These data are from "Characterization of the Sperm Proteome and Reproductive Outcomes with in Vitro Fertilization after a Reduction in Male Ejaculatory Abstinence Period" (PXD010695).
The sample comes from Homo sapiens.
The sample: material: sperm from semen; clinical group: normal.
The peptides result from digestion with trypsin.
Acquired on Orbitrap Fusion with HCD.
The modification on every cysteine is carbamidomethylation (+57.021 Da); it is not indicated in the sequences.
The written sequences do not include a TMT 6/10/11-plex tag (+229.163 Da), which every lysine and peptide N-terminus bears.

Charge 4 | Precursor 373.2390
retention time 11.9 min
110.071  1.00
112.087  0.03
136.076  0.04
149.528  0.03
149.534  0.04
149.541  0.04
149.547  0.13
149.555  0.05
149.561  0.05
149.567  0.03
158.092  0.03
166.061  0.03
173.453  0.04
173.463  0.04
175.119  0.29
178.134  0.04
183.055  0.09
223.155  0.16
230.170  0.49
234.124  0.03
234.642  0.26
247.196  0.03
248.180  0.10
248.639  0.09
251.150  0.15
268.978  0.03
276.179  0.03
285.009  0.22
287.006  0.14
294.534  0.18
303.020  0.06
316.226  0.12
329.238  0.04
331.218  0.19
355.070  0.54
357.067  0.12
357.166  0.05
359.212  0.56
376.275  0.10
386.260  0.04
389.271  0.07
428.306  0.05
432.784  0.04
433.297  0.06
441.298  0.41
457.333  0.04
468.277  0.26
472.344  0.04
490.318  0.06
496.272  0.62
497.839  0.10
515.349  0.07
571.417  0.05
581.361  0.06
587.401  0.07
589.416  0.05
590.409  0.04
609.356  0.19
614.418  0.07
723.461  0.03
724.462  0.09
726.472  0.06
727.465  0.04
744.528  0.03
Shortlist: {"EHLHIVKR": 0.99}
Backbone bonds with an ion: 6 of 7
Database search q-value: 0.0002
Protein: Protein ERGIC-53 (LMAN1, P49257)
Protein positions: 441-448
Neutral mass: 1488.927 Da
Marked peaks: 175.12 y(1), 316.23 y(3)²⁺, 744.53 y(4), 441.30 y(5)²⁺, 294.53 y(5)³⁺, 497.84 y(6)²⁺, 359.21 b(1), 496.27 b(2), 248.64 b(2)²⁺, 609.36 b(3), 158.09 y(1)-NH3, 515.35 y(2)-NH3, 614.42 y(3)-NH3, 432.78 y(5)-NH3²⁺, 331.22 a(1), 468.28 a(2), 581.36 a(3), 223.16 int. HL-CO, 251.15 int. HL, 457.33 int. VK, 110.07 imm(H), 112.09 imm(R-NH3), 230.17 cleaved tag